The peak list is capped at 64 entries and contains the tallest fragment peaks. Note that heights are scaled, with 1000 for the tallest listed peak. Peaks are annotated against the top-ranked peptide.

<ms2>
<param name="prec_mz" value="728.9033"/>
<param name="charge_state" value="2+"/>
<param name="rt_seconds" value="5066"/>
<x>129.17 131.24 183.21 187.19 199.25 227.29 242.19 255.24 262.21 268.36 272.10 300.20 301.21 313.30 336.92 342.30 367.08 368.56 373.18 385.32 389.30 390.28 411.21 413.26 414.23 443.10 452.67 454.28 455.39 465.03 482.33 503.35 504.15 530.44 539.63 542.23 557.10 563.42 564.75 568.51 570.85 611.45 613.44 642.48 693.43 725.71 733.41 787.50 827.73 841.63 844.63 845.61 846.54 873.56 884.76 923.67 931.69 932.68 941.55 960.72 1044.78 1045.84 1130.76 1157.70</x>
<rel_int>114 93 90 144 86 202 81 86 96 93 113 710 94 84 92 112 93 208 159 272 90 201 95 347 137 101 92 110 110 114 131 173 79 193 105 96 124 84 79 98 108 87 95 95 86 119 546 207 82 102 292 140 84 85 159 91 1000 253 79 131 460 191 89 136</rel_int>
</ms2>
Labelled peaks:
* 129.17 = y1-H2O
* 187.19 = b2
* 262.21 = y2
* 300.20 = b3
* 385.32 = a4
* 390.28 = y3
* 413.26 = b4
* 414.23 = b4 M+1
* 503.35 = y4
* 504.15 = y4 M+1
* 613.44 = b6
* 642.48 = a7
* 693.43 = y14 2+
* 787.50 = y8
* 841.63 = b10
* 844.63 = y9
* 845.61 = y9 M+1
* 931.69 = y10
* 932.68 = y10 M+1
* 1044.78 = y11
* 1045.84 = y11 M+1
* 1157.70 = y12
First choice: ADLLLSGGGGLLQDK (0.99)
Modifications: none
Molecular formula: C63H109N17O22
Monoisotopic mass: 1455.7933 Da
Precursor error: -0.9 ppm
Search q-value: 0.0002
Protein: Polysaccharide pyruvyl transferase domain-containing protein (DR_0161, Q9RXZ3)
Position in protein: 68-82
Order not fixed by the main ion series: D14-K15

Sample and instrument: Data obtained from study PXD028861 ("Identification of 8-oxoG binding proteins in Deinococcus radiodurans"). Biological source: Deinococcus radiodurans R1 = ATCC 13939 = DSM 20539. Sample conditions: strain: R1 (ATCC 13939); material: whole-cell lysate; genotype: wild type; treatment: 8-oxoG-modified RNA bait; medium: TGY; time: harvested at OD600 0.8; extract: RNA affinity pull-down eluate. Proteins were digested with trypsin. Tandem mass spectra were obtained by HCD. Expect fragment mass errors of up to 0.5 m/z.